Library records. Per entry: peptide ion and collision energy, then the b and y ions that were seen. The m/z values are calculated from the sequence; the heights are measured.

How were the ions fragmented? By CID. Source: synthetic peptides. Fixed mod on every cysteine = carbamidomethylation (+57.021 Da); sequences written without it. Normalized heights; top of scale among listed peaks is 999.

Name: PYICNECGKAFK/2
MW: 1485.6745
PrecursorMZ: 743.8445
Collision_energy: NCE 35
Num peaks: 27
261.123 473 b2
294.181 166 y2
365.218 259 y3
374.207 242 b3
420.208 17 y7^2+
477.229 11 y8^2+
493.313 35 y4
534.238 145 b4
550.335 144 y5
557.244 67 y9^2+
561.739 12 b9^2+
597.258 413 b10^2+
648.281 66 b5
670.792 198 b11^2+
695.318 369 y11^2+
710.365 367 y6
777.324 166 b6
839.408 173 y7
937.354 85 b7
953.451 479 y8
994.376 42 b8
1113.482 999 y9
1122.471 308 b9
1193.508 229 b10
1226.566 574 y10
1340.576 208 b11
1389.629 39 y11

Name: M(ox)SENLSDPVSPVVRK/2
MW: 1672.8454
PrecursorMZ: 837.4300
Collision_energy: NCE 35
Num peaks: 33
235.075 1 b2
303.214 15 y2
364.117 15 b3
392.756 2 y7^2+
402.282 11 y3
441.282 6 y8^2+
478.160 26 b4
498.795 2 y9^2+
501.351 5 y4
542.311 6 y10^2+
591.244 132 b5
598.404 144 y5
655.875 51 y12^2+
678.276 20 b6
685.436 140 y6
720.396 21 y13^2+
763.912 25 y14^2+
764.377 25 b14^2+
793.303 315 b7
881.557 999 y8
890.356 3 b8
989.424 48 b9
996.584 88 y9
1076.456 36 b10
1083.616 161 y10
1173.509 3 b11
1196.700 29 y11
1272.578 8 b12
1310.743 26 y12
1371.646 10 b13
1439.785 5 y13
1526.817 2 y14
1527.747 5 b14

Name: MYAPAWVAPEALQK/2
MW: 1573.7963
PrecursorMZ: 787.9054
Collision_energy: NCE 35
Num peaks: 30
275.171 9 y2
295.111 59 b2
366.148 164 b3
378.716 1 y7^2+
388.255 15 y3
428.250 1 y8^2+
459.293 19 y4
463.201 7 b4
521.290 13 y9^2+
534.238 56 b5
588.335 7 y5
605.335 999 y11^2+
640.854 497 y12^2+
685.388 435 y6
720.317 255 b6
722.385 24 y13^2+
756.425 596 y7
819.386 319 b7
855.493 418 y8
890.423 239 b8
987.476 2 b9
1041.573 192 y9
1112.610 31 y10
1116.518 14 b10
1187.555 19 b11
1209.663 545 y11
1280.700 59 y12
1300.639 30 b12
1428.698 31 b13
1443.763 4 y13

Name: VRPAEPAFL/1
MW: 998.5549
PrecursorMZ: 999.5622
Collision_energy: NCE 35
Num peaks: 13
279.170 7 y2
350.207 21 y3
353.230 5 b3
424.267 102 b4
447.260 281 y4
553.309 999 b5
576.303 19 y5
647.340 1 y6
650.362 23 b6
721.399 91 b7
744.393 312 y7
868.468 406 b8
900.494 20 y8

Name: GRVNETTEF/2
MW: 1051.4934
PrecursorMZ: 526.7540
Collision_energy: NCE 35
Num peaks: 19
166.086 243 y1
214.124 12 b4^2+
214.130 12 b2
295.129 121 y2
313.198 10 b3
329.169 6 b6^2+
379.693 23 b7^2+
396.177 98 y3
427.241 196 b4
444.215 601 b8^2+
497.224 139 y4
498.243 16 y8^2+
556.284 153 b5
626.267 26 y5
657.331 160 b6
740.310 28 y6
758.379 397 b7
839.378 15 y7
887.422 999 b8

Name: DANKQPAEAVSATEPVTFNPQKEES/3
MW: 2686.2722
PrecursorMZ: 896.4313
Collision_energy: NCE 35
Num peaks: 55
310.648 20 y5^2+
359.174 39 y6^2+
363.182 49 b7^2+
364.135 96 y3
416.196 27 y7^2+
429.209 96 b4
463.222 42 b9^2+
492.230 79 y4
512.757 157 b10^2+
540.254 8 y9^2+
556.273 96 b11^2+
557.268 186 b5
620.289 84 y5
638.314 314 y11^2+
642.315 191 b13^2+
654.321 81 b6
702.836 90 y12^2+
706.836 524 b14^2+
717.341 345 y6
725.358 82 b7
753.360 116 y13^2+
755.363 148 b15^2+
804.897 461 b16^2+
831.384 432 y7
832.394 466 y15^2+
854.400 176 b8
855.421 999 b17^2+
881.928 206 y16^2+
917.447 147 y17^2+
925.437 124 b9
928.955 284 b18^2+
978.453 124 y8
981.968 43 y18^2+
985.976 672 b19^2+
1024.506 219 b10
1034.503 88 b20^2+
1066.013 96 y20^2+
1079.500 482 y9
1098.532 273 b21^2+
1111.538 173 b11
1162.579 497 b22^2+
1178.569 50 y10
1182.575 90 b12
1194.090 7 y22^2+
1227.101 897 b23^2+
1275.622 314 y11
1283.623 80 b13
1286.630 46 y24^2+
1404.664 115 y12
1412.665 250 b14
1505.712 50 y13
1608.786 5 b16
1663.781 21 y15
1856.902 13 b18
1970.945 9 b19

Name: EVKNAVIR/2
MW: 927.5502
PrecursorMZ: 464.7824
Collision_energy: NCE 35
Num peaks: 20
175.119 258 y1
229.118 29 b2
236.132 5 b4^2+
271.650 49 b5^2+
286.679 38 y5^2+
288.203 54 y2
321.184 40 b6^2+
350.727 52 y6^2+
357.213 202 b3
377.727 76 b7^2+
387.271 999 y3
400.261 197 y7^2+
458.309 467 y4
471.256 15 b4
542.293 86 b5
572.352 104 y5
641.362 235 b6
700.446 38 y6
754.446 321 b7
799.515 80 y7

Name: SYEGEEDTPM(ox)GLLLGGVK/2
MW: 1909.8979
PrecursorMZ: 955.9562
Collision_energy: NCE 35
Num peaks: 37
303.203 19 y3
360.224 142 y4
380.145 20 b3
437.167 8 b4
452.270 3 y9^2+
473.308 141 y5
500.797 14 y10^2+
551.320 15 y11^2+
566.209 39 b5
586.392 231 y6
673.355 6 y13^2+
695.252 61 b6
699.476 36 y7
737.877 10 y14^2+
756.498 139 y8
766.387 85 y15^2+
810.279 115 b7
830.909 220 y16^2+
903.533 45 y9
911.326 304 b8
912.440 99 y17^2+
1000.586 999 y10
1008.379 9 b9
1101.634 315 y11
1155.415 39 b10
1212.436 9 b11
1216.661 294 y12
1325.520 107 b12
1345.703 231 y13
1438.604 88 b13
1474.746 32 y14
1531.767 75 y15
1551.688 100 b14
1608.710 30 b15
1660.810 14 y16
1665.731 13 b16
1764.800 62 b17